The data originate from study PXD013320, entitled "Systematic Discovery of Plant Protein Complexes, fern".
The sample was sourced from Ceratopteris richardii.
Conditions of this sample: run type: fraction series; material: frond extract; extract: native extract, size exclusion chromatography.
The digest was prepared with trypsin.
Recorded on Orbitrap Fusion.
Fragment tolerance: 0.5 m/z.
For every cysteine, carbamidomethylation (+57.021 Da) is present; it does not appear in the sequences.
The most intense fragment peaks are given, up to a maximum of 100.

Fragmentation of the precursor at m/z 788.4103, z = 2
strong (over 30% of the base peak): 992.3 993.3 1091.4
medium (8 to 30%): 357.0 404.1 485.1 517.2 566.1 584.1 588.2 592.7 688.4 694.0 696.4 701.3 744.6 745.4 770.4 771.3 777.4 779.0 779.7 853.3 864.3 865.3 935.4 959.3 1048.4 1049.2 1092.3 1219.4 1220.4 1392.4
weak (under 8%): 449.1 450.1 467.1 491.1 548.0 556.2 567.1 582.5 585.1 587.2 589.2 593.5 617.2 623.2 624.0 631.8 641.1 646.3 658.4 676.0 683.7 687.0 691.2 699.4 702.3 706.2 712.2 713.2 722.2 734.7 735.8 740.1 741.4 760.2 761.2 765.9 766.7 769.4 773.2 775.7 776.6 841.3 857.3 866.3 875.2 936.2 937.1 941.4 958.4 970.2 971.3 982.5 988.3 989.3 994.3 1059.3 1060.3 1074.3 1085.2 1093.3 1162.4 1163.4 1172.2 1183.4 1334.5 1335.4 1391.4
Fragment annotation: y(4) 404.1, y(5) 517.2, y(6) 588.2, y(7) 701.3, y(8) 864.3, y(9) 935.4, y(10) 992.3, y(11) 1091.4, y(12) 1162.4, y(13) 1219.4, y(15)++ 696.4, b(4) 357.0, b(6) 485.1, b(7) 584.1, b(8) 641.1, b(9) 712.2, b(10) 875.2, b(11) 988.3, b(12) 1059.3, b(6)-H2O 467.1, b(7)-H2O 566.1, b(8)-H2O 623.2, b(10)-H2O 857.3, a(7) 556.2, b(7) iso1 585.1, y(6) iso1 589.2, y(7) iso1 702.3, b(9) iso1 713.2, y(8) iso1 865.3, y(9) iso1 936.2, b(11) iso1 989.3, y(10) iso1 993.3, b(12) iso1 1060.3, y(11) iso1 1092.3, y(13) iso1 1220.4
Proposed sequence: SPGN(+0.98)GAVGAYLALTGAR
Conf.: fairly confident
Modifications: deamidation on N4; Precursor mass error: +0.5 ppm; Bonds covered: 11 of 16; Protein match: 3-hydroxyisobutyryl-CoA hydrolase (KP509_05G060800, A0A8T2UTW4); Position in protein: 177-193; Protein's organism: Ceratopteris richardii; Precursor neutral mass: 1574.806 Da